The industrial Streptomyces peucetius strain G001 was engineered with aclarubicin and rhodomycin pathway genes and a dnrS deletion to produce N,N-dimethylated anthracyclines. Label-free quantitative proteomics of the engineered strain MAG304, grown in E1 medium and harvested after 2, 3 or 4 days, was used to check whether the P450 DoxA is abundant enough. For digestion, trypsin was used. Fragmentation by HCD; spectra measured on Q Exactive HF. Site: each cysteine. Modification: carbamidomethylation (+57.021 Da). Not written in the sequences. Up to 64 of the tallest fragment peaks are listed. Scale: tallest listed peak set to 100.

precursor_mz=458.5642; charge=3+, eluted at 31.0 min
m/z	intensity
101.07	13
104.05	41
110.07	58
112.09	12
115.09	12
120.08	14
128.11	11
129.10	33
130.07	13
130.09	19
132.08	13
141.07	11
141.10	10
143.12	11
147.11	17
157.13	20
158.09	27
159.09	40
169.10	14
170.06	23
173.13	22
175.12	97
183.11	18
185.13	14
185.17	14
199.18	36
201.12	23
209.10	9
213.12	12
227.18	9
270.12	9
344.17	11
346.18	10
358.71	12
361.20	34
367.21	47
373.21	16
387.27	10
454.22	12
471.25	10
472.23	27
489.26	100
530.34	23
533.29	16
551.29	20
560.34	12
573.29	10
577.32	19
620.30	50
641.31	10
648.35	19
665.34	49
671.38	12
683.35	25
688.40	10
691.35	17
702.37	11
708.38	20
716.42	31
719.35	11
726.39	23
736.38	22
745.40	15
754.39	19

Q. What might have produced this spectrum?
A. EVRPSNAMQWR, high, 99%

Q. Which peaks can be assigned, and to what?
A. Imm-Q at 101.07; Imm-M at 104.05; Imm-R-NH3 at 112.09; y(1)-NH3 at 158.09; Imm-W at 159.09; y(1) at 175.12; a(2) at 201.12; y(2)-NH3 at 344.17; y(2) at 361.20; b(3)-H2O at 367.21; y(3)-H2O at 471.25; y(3)-NH3 at 472.23; y(3) at 489.26; b(5)-H2O at 551.29; y(9)++ at 573.29; y(4) at 620.30; b(6)-H2O at 665.34; b(6) at 683.35; a(7) at 726.39; b(7)-H2O at 736.38; b(7) at 754.39

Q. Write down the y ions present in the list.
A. y1, y2, y3, y4 and y9.

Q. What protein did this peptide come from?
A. Aminoacyltransferase (OGH68_18515, A0ABY6I980), residues 294 to 304.

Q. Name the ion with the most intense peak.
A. The m/z 489.26 peak is y(3), meaning the last 3 residues (QWR), charge 1+.

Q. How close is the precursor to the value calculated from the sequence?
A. Theoretical m/z 458.5629; mass error +2.7 ppm.